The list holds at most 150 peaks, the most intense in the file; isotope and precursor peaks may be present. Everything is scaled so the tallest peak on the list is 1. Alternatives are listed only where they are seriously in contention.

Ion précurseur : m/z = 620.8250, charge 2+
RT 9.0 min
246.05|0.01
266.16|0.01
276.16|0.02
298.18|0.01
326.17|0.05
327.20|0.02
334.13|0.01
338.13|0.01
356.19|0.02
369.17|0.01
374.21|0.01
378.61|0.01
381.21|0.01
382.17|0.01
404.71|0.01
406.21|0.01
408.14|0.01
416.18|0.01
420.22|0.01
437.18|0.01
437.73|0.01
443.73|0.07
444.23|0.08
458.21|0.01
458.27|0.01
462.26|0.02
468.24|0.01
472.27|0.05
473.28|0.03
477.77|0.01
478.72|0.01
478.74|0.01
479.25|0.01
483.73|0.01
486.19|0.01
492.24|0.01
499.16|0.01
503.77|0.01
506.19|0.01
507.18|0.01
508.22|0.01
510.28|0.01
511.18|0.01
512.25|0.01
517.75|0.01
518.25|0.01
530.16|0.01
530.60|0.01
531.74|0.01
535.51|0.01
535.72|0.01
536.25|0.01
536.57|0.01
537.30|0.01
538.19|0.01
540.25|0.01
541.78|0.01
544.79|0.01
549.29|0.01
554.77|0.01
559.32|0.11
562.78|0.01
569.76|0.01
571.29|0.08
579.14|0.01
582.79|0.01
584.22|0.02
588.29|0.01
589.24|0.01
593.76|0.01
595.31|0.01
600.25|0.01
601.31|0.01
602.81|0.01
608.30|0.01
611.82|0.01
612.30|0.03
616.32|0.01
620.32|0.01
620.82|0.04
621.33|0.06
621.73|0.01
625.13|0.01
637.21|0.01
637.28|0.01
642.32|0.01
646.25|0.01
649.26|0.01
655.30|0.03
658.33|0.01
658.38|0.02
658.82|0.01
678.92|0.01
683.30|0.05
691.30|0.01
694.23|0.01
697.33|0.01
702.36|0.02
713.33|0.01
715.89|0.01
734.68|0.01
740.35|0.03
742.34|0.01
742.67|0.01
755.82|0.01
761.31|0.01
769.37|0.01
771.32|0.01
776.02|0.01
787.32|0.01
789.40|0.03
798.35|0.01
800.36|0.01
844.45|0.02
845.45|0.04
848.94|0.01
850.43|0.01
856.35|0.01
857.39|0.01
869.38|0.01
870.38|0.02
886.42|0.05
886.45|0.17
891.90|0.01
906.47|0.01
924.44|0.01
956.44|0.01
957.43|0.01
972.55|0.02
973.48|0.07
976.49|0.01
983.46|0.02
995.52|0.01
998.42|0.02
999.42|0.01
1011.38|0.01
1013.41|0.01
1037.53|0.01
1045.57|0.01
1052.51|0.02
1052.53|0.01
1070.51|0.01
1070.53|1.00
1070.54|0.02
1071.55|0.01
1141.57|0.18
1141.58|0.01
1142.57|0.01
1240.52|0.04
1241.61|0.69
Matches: {"VAPSPSTEPVEK": 0.99}
Modifications: none
Elemental formula: C54H89N13O20
Precursor mass error: +0.6 ppm
Matched intensity: 46%
Bond coverage: 9 of 11
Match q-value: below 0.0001
Fragment ions:
276.16  y2
472.27  y4
601.31  y5
702.36  y6
789.40  y7
886.45  y8
443.73  y8 2+
973.48  y9
1070.53  y10
1141.57  y11
571.29  y11 2+
769.37  b8
1052.53  y10-H2O
611.82  precursor-H2O 2+
612.30  precursor-NH3 2+
620.82  precursor 2+
326.17  internal EPV
369.17  internal PSPS
444.23  y8 2+ isotope
473.28  y4 isotope
1142.57  y11 isotope

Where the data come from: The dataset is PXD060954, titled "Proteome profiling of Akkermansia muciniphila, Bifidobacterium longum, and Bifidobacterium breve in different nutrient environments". Taxon: Akkermansia muciniphila ATCC BAA-835. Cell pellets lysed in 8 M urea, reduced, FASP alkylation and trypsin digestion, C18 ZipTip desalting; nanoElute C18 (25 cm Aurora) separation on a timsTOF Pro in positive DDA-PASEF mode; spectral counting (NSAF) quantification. Sample conditions: strain: ATCC BAA-835; treatment: monoculture; medium: BHI base medium; material: cell pellet; time: 24 h. Protein digestion was performed with trypsin. Instrument | timsTOF Pro.